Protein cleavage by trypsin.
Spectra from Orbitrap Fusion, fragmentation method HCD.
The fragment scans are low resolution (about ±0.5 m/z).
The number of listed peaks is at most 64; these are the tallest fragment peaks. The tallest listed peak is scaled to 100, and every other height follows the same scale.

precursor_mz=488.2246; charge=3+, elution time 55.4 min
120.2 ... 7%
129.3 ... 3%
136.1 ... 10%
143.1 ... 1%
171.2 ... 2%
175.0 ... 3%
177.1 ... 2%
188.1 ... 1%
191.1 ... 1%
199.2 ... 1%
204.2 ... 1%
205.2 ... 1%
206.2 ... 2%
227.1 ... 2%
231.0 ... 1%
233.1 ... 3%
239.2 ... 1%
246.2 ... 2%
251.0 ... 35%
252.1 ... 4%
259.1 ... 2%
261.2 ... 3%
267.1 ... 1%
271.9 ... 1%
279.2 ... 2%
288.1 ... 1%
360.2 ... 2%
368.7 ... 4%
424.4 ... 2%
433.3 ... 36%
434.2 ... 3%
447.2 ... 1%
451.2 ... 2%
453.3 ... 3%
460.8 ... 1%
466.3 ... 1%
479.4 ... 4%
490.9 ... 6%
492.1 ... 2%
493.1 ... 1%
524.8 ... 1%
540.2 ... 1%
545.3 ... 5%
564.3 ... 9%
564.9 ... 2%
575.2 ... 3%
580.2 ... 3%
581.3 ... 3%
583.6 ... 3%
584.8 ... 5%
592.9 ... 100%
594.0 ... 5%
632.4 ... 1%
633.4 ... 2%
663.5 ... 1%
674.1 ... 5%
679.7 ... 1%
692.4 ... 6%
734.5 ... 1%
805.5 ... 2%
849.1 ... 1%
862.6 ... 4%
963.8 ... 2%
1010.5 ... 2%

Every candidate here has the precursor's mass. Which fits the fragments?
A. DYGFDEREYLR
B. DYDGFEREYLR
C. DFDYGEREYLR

DYGFDEREYLR, labeled A.

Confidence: 0.99
Peak identities:
* 175.0 = y1
* 451.2 = y3
* 368.7 = y5²⁺
* 490.9 = y7²⁺
* 564.3 = y8²⁺
* 592.9 = y9²⁺
* 261.2 = b2-H2O
* 251.0 = a2
* 433.3 = y6²⁺ or y3-H2O
* 120.2 = imm. F
* 136.1 = imm. Y